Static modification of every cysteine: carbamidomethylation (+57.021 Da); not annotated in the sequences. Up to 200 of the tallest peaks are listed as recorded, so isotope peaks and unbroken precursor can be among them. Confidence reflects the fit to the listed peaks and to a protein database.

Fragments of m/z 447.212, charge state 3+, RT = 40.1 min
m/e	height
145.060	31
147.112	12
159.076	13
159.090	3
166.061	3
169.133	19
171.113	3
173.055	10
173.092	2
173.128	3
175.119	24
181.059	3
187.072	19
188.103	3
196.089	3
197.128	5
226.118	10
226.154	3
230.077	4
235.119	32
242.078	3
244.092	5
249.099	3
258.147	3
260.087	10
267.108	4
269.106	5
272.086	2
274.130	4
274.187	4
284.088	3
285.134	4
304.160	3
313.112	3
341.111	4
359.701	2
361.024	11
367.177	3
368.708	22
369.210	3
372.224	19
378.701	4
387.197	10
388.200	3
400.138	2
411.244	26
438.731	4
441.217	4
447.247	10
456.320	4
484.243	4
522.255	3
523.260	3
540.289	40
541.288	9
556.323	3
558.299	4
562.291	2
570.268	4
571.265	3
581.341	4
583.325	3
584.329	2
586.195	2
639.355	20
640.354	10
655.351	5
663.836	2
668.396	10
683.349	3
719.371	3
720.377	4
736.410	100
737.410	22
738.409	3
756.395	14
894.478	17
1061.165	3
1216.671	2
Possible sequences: {"SGDGEGTPVEHVR": "99%"}
Theoretical neutral mass: 1338.6164 Da
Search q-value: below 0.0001
Protein: Cytoplasmic FMR1-interacting protein 1 (CYFIP1, Q7L576)
Position in protein: 1228-1240
Species: Homo sapiens
Neutral mass: 1338.614 Da
Residues whose order the peaks leave open: S1-G2, G4-E5, G6-T7
Peak identities: 145.06 -> b2, 159.08 -> internal-GT, 169.13 -> internal-PV-CO, 173.06 -> internal-GD, 175.12 -> y1, 187.07 -> internal-GE, 197.13 -> internal-PV, 230.08 -> internal-GDG, 242.08 -> b3-H2O, 244.09 -> internal-GEG, 249.10 -> internal-EH-H2O, 260.09 -> b3, 267.11 -> internal-EH, 274.19 -> y2, 359.70 -> y6-H2O 2+, 368.71 -> y6 2+, 369.21 -> y6 2+ isotope, 411.24 -> y3, 523.26 -> y4-NH3, 540.29 -> y4, 541.29 -> y4 isotope, 639.36 -> y5, 640.35 -> y5 isotope, 736.41 -> y6, 737.41 -> y6 isotope, 738.41 -> y6 2nd isotope, 894.48 -> y8

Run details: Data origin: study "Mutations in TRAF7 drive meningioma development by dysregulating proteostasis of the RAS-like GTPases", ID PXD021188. The sample comes from Homo sapiens. Sample conditions: material: primary meningeal cells; extract: tryptic digest, total proteome. Digestion: trypsin. Spectra were acquired on Q Exactive HF.